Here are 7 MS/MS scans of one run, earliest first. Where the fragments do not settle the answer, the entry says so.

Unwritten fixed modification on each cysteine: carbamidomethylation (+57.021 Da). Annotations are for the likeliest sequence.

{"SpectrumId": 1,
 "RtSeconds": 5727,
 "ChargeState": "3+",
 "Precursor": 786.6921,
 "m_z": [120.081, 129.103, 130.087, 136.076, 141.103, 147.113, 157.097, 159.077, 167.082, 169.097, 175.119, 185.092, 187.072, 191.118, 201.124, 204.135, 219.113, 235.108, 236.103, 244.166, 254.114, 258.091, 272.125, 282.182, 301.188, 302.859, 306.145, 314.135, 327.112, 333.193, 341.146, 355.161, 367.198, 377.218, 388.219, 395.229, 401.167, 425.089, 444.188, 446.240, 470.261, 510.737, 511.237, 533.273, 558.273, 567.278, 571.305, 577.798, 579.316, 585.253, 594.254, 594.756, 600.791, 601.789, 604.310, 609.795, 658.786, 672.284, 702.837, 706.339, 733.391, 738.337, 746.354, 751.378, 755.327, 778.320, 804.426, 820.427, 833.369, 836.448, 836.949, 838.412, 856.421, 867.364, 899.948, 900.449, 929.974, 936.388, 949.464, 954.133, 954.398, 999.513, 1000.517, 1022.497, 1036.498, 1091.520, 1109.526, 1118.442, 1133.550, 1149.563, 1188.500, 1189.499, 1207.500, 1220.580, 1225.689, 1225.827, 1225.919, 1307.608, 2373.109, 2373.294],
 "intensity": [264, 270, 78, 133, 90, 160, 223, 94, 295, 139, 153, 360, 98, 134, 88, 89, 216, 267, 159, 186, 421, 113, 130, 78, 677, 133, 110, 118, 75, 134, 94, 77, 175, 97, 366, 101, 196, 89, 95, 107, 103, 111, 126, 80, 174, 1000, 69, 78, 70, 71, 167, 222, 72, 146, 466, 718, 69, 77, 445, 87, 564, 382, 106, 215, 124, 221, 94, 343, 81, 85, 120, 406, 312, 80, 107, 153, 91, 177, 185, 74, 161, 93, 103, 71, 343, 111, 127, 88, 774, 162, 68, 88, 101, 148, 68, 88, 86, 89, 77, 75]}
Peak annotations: 120.081 (immonium F), 129.103 (y1-H2O+), 130.087 (y1-NH3+), 147.113 (y1+), 157.097 (int(SP-CO)), 159.077 (int(AS)), 167.082 (int(SP-H2O)), 185.092 (int(SP)), 191.118 (a2+), 201.124 (int(LS)), 204.135 (y2+), 219.113 (b2+), 235.108 (int(FS)), 254.114 (int(SPS-H2O)), 272.125 (int(SPS)), 301.188 (y3+), 306.145 (b3+), 314.135 (int(PSE)), 367.198 (y7++), 388.219 (y4+), 395.229 (int(PPLS)), 401.167 (int(SPSE)), 558.273 (y11-H2O++), 567.278 (y11++), 579.316 (int(PPLSPS)), 585.253 (int(PSSPSE)), 601.789 (y12-H2O++), 702.837 (y14++), 733.391 (y7+), 746.354 (y15++), 820.427 (y8+), 856.421 (b9-H3PO4+), 867.364 (b8+), 899.948 (y18++), 900.449 (y18++ isotope), 936.388 (b9-H2O+), 949.464 (y9+), 954.398 (b9+), 1036.498 (y10+), 1133.550 (y11+), 1207.500 (b12-H2O+), 1220.580 (y12+), 1307.608 (y13+)
Rank 1: FASSS(ph)PPLSPSSPSESPTFSPGK, 80%; alternatively FASS(ph)SPPLSPSSPSESPTFSPGK, 20%
Too few site-determining ions to place the modification firmly.

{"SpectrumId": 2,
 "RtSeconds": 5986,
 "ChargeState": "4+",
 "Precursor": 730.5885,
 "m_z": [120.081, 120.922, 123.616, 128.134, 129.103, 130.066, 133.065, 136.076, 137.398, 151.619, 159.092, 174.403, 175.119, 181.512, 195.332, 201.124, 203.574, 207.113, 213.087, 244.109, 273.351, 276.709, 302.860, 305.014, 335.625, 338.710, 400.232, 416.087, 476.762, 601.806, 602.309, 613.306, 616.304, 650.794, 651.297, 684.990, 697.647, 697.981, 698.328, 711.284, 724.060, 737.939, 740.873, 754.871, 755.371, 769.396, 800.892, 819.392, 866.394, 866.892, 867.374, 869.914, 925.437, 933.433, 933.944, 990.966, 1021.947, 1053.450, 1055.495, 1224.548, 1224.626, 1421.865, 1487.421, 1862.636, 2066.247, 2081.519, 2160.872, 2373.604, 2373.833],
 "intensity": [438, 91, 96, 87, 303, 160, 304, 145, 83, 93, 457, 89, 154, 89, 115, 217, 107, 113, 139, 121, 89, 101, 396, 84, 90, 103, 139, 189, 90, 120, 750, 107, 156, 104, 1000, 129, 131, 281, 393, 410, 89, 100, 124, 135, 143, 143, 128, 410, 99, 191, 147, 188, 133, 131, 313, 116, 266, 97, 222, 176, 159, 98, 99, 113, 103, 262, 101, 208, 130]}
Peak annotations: 159.092 (immonium W), 175.119 (y1+), 400.232 (y3+), 613.306 (y6-H3PO4+), 616.304 (b5+), 684.990 (b17+++), 698.328 (b12++), 711.284 (y6+), 754.871 (b13++), 755.371 (b13++ isotope), 769.396 (y8-H3PO4+), 819.392 (b14++), 867.374 (y8+), 869.914 (b15++), 925.437 (b16-NH3++), 933.944 (b16++), 1053.450 (y9+), 1055.495 (b18++)
Rank 1: PIMHHPPNQIDDLETQWGVGSS(ph)PQR, 80%; alternatively PIMHHPPNQIDDLETQWGVGS(ph)SPQR, 10%
Too few site-determining ions to place the modification firmly.

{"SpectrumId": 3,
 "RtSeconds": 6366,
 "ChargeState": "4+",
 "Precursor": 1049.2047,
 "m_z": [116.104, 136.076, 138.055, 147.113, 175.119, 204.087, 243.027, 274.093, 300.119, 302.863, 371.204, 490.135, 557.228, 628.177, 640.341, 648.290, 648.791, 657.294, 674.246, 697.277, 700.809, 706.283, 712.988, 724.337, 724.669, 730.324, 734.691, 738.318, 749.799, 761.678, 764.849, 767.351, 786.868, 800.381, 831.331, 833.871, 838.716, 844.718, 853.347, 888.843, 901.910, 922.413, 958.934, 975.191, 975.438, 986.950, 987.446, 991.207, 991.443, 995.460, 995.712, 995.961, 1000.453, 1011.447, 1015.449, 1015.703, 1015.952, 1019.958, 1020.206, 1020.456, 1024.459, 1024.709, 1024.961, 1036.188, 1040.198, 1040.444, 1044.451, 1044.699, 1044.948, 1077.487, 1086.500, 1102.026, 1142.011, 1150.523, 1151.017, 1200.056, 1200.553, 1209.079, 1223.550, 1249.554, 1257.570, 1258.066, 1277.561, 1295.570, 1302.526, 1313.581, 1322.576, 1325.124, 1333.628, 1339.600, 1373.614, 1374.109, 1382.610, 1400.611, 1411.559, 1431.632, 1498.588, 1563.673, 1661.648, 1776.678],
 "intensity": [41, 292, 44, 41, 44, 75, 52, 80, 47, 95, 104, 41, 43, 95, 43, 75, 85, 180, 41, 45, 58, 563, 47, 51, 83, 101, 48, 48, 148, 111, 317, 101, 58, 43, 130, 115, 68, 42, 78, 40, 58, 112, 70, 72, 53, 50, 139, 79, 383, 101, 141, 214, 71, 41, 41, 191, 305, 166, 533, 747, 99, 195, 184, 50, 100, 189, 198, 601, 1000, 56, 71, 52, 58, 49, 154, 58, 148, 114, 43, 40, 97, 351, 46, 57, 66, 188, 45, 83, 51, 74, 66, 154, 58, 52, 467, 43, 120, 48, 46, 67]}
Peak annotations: 136.076 (immonium Y), 147.113 (y1+), 300.119 (int(PSD)), 371.204 (y3+), 490.135 (b4-H2O+), 628.177 (b5-NH3+), 640.341 (y6-H3PO4+), 657.294 (y12-H3PO4++), 674.246 (int(PSDMQD)), 697.277 (y12-H2O++), 700.809 (y13-H3PO4++), 706.283 (y12++), 730.324 (b14-NH3++), 738.318 (y6+), 749.799 (y13++), 786.868 (b15-NH3++), 831.331 (y14++), 844.718 (b24+++), 853.347 (y7+), 888.843 (y15++), 901.910 (b17-NH3++), 958.934 (b18-NH3++), 975.191 (y36++++), 975.438 (y36++++ isotope), 986.950 (b19-H2O++), 987.446 (b19-NH3++), 995.961 (b19++), 1024.459 (parent-H3PO4++++), 1024.709 (parent-H3PO4++++ isotope), 1024.961 (parent-H3PO4++++ 2nd isotope), 1044.451 (parent-H2O++++), 1044.699 (parent-NH3++++), 1044.948 (parent-NH3++++ isotope), 1086.500 (b21-NH3++), 1150.523 (b22-H2O++), 1151.017 (b22-NH3++), 1200.056 (b23-H2O++), 1200.553 (b23-NH3++), 1257.570 (b24-H2O++), 1258.066 (b24-NH3++), 1302.526 (y23++), 1313.581 (y12-H3PO4+), 1322.576 (b13-NH3+), 1339.600 (b13+), 1382.610 (b26-H2O++), 1400.611 (y13-H3PO4+), 1411.559 (y12+), 1431.632 (b27-NH3++), 1498.588 (y13+), 1563.673 (y14-H3PO4+), 1661.648 (y14+), 1776.678 (y15+)
Rank 1: QS(ph)PDHPTVGAGVLHITENGPTEVDYSPSDMQDSS(ph)LSHK selected as M+1, 40%; alternatively QS(ph)PDHPTVGAGVLHITENGPTEVDYSPSDMQDS(ph)SLSHK selected as M+1, 40%; alternatively QS(ph)PDHPTVGAGVLHITENGPTEVDYSPSDMQDSSLS(ph)HK selected as M+1, 5%
Too few site-determining ions to place the modification firmly.

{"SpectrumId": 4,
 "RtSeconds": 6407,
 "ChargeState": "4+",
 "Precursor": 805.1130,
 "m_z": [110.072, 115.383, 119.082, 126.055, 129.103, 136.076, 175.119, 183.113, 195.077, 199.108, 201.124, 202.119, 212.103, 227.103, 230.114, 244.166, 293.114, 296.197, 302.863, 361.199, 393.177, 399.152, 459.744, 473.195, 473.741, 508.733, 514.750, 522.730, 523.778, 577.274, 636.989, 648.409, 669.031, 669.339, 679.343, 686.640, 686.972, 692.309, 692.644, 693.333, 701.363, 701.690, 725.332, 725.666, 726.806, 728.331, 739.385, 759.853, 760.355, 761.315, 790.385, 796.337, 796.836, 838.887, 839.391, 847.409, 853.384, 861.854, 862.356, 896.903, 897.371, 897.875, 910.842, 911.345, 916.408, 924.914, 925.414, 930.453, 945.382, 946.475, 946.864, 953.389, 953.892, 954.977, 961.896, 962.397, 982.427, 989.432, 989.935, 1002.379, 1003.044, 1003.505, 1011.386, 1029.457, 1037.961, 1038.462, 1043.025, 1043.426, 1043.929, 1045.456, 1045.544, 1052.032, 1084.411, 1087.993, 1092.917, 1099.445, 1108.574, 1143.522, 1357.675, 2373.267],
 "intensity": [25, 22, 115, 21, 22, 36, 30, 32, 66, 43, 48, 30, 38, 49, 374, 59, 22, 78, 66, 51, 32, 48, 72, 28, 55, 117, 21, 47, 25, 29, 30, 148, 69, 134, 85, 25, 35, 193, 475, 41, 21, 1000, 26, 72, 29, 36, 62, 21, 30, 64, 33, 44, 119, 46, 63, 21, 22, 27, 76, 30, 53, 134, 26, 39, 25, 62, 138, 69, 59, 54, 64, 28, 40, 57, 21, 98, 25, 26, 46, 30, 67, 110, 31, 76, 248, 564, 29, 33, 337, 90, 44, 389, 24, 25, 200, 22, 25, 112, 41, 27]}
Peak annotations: 110.072 (immonium H), 175.119 (y1+), 361.199 (y2+), 473.195 (b10++), 473.741 (b11-H3PO4++), 514.750 (y8++), 522.730 (b11++), 577.274 (y4+), 692.309 (y18+++), 693.333 (b8-H3PO4+), 725.332 (y19+++), 759.853 (y12++), 760.355 (y12++ isotope), 790.385 (y6+), 838.887 (y14++), 839.391 (y14++ isotope), 847.409 (b10-H3PO4+), 924.914 (y16++), 945.382 (b10+), 946.475 (b11-H3PO4+), 989.432 (y17++), 989.935 (y17++ isotope), 1037.961 (b21++), 1038.462 (b21++ isotope), 1045.544 (b12-H3PO4+), 1143.522 (b12+)
Rank 1: AALS(ph)HSGSPGVVPEGN(deam)GTFLDDTHNVSEWR, 90%
Elemental formula: C135H202N39O51P

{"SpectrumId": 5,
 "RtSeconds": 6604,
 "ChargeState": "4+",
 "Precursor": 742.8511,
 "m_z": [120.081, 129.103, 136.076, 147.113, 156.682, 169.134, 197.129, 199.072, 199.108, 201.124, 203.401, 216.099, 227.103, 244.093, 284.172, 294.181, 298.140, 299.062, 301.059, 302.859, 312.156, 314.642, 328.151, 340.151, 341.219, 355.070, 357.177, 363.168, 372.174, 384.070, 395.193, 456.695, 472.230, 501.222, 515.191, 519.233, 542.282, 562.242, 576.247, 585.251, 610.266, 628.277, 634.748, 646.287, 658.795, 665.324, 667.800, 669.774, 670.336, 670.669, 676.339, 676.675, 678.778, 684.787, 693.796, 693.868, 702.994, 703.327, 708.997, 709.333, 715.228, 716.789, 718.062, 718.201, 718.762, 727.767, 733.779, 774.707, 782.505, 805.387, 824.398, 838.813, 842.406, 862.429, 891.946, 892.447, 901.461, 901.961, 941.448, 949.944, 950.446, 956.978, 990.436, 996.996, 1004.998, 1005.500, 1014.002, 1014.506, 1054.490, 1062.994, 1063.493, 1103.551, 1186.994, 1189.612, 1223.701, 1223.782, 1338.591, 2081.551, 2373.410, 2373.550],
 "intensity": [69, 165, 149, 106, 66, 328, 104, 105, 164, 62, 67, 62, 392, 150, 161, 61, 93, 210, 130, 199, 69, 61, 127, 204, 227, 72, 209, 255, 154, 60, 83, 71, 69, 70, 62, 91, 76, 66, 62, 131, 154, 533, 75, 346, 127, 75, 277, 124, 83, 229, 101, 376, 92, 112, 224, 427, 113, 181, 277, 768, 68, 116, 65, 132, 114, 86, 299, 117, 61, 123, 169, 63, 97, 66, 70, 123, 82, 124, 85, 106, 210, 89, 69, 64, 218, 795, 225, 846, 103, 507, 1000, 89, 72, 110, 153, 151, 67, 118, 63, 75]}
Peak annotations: 120.081 (immonium F), 129.103 (y1-H2O+), 136.076 (immonium Y), 147.113 (y1+), 216.099 (a2+), 244.093 (b2+), 284.172 (y2+), 340.151 (b3-NH3+), 357.177 (b3+), 628.277 (b6-H2O+), 646.287 (b6+), 708.997 (y17+++), 709.333 (y17+++ isotope), 824.398 (b8-H2O+), 842.406 (b8+), 949.944 (y15++), 950.446 (y15++ isotope), 1062.994 (y17++), 1063.493 (y17++ isotope)
Rank 1: QDIMGTPVPETTLY(ph)HTFQQSSLQHK selected as M+2, 20%; alternatively QDIMGTPVPETTLYHTFQQSS(ph)LQHK selected as M+2, 15%; alternatively QDIMGTPVPETTLYHTFQQS(ph)SLQHK selected as M+2, 15%; alternatively QDIMGTPVPET(ph)TLYHTFQQSSLQHK selected as M+2, 15%
Too few site-determining ions to place the modification firmly.

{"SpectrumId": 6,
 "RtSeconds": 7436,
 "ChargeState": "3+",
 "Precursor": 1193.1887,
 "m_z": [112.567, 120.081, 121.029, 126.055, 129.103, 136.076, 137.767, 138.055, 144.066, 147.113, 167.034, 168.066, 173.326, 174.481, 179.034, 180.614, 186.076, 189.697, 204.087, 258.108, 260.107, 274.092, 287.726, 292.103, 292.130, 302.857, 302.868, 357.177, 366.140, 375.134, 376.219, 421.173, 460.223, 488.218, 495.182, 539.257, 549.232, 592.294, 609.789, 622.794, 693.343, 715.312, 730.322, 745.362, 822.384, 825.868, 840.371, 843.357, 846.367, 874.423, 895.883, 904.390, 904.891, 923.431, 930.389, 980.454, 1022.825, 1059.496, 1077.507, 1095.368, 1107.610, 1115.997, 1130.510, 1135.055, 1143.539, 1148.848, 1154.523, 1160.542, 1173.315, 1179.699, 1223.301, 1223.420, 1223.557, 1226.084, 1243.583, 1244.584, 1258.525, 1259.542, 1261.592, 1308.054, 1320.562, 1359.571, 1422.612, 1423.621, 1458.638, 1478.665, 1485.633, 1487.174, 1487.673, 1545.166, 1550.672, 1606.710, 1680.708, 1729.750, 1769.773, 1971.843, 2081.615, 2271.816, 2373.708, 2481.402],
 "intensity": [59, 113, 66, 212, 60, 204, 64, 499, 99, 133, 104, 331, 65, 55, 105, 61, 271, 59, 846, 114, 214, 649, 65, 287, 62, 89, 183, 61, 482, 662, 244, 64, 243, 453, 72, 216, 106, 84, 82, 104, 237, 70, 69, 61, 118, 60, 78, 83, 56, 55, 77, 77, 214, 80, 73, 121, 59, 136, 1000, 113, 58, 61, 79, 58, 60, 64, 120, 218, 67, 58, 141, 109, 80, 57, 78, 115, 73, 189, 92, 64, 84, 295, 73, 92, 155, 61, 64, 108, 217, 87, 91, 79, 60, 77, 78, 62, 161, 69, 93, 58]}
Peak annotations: 120.081 (immonium F), 129.103 (y1-H2O+), 136.076 (immonium Y), 147.113 (y1+), 260.107 (b2+), 357.177 (int(QDL)), 375.134 (b3+), 376.219 (y3+), 421.173 (int(EYQ)), 460.223 (a4+), 488.218 (b4+), 539.257 (y10++), 549.232 (int(EYQQ)), 592.294 (y5+), 693.343 (y6+), 822.384 (y7+), 843.357 (b7+), 923.431 (y8+), 930.389 (b8+), 980.454 (y9+), 1059.496 (y10-H2O+), 1077.507 (y10+), 1130.510 (b10+), 1160.542 (y11-H3PO4+), 1258.525 (y11+), 1259.542 (b11+), 1261.592 (y12-H3PO4+), 1359.571 (y12+), 1422.612 (b12+), 1423.621 (b12+ isotope), 1458.638 (y13+), 1550.672 (b13+)
Rank 1: MQDLPEESSLEYQQEYFVTT(ph)PGTETSETQK selected as M+2, 98%
Elemental formula: C150H228N35O62PS

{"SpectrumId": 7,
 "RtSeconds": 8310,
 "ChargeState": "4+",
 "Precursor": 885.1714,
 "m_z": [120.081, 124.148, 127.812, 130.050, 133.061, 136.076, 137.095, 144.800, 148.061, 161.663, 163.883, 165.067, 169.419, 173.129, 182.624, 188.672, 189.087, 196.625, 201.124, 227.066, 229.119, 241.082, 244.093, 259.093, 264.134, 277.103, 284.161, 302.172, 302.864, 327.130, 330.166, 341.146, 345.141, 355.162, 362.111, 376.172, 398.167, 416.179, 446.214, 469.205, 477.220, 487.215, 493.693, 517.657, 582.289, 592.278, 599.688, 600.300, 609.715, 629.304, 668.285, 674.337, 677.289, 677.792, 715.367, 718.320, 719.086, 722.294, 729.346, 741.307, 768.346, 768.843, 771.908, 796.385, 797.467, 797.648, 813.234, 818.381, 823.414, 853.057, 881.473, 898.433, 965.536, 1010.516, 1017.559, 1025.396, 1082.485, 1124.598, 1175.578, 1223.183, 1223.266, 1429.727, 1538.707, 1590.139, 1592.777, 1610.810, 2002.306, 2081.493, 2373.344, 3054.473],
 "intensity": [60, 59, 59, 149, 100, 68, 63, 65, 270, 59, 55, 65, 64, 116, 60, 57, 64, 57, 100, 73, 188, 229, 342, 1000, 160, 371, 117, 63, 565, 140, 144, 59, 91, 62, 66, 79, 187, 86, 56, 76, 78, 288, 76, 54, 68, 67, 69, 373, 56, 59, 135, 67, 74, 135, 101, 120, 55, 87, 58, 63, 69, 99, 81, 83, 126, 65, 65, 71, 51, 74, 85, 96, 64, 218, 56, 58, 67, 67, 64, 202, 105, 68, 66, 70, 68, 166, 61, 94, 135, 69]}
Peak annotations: 130.050 (y1-H2O+), 148.061 (y1+), 227.066 (b2-NH3+), 244.093 (b2+), 259.093 (y2-H2O+), 277.103 (y2+), 284.161 (int(TVT-H2O)), 302.172 (int(TVT)), 327.130 (b3-H2O+), 330.166 (int(TVE)), 345.141 (b3+), 362.111 (int(PPS(ph))), 376.172 (y3+), 398.167 (b4-H2O+), 416.179 (b4+), 469.205 (b5-H2O+), 477.220 (y4+), 487.215 (b5+), 582.289 (b6-H2O+), 600.300 (b6+), 881.473 (b9+), 1592.777 (b16-NH3+)
Rank 1: DQTAALPLAAEETANLPPS(ph)PPPSPASEQTVTVEE, 30%; alternatively DQTAALPLAAEETANLPPSPPPS(ph)PASEQTVTVEE, 25%; alternatively DQTAALPLAAEETANLPPSPPPSPASEQT(ph)VTVEE, 25%; alternatively DQTAALPLAAEETANLPPSPPPSPAS(ph)EQTVTVEE, 10%
Too few site-determining ions to place the modification firmly.

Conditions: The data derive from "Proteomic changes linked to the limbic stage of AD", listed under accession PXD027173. Sampled organism(s): Homo sapiens. Sample conditions: material: brain tissue, entorhinal cortex; clinical group: Alzheimer's disease (Braak stage III-IV); extract: Fe(III)-IMAC phosphopeptide enrichment. The protease used was trypsin. Setup: Q Exactive HF, HCD.